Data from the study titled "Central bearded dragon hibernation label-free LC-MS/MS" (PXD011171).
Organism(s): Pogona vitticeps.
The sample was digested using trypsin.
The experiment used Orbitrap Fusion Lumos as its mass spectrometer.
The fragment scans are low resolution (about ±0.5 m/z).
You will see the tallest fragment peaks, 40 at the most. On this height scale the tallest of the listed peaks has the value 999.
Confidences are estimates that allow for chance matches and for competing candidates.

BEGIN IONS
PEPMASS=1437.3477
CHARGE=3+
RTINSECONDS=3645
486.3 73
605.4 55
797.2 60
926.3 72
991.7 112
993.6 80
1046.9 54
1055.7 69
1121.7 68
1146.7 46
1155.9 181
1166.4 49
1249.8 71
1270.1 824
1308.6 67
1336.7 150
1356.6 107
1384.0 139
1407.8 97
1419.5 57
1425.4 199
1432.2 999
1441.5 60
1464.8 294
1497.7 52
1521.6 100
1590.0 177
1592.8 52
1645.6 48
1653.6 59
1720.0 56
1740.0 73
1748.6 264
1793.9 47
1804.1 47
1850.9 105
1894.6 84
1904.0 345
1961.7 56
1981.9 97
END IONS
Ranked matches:
- QIFDPTLGMEHC[Carbamidomethyl]DTQNISLQMGSNKGASQQGMTVYGLPR | 99%
Elemental formula: C181H289N53O61S4; Monoisotopic mass: 4309.0024 Da; Mass error: +4.4 ppm; Intensity explained: 53%; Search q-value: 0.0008; Source protein: Calponin (CNN1, A0ABM5FQM1); Location: 227-265; Species: Pogona vitticeps; Observed mass: 4309.021 Da
Ion assignments: 486.3 b4-H2O, 605.4 y5, 797.2 y15(2+), 926.3 y18(2+), 991.7 y19(2+), 993.6 y9, 1055.7 y20(2+), 1121.7 y10, 1146.7 y22-H2O(2+), 1155.9 y22(2+), 1249.8 y11, 1336.7 y12, 1384.0 y26(2+), 1407.8 y13, 1441.5 y27(2+), 1464.8 y14, 1521.6 y28(2+), 1590.0 y29(2+), 1592.8 y15, 1720.0 y31(2+), 1748.6 y32(2+), 1793.9 y17, 1804.1 b33(2+), 1850.9 y18, 1904.0 y35(2+), 1961.7 y36(2+), 1981.9 y19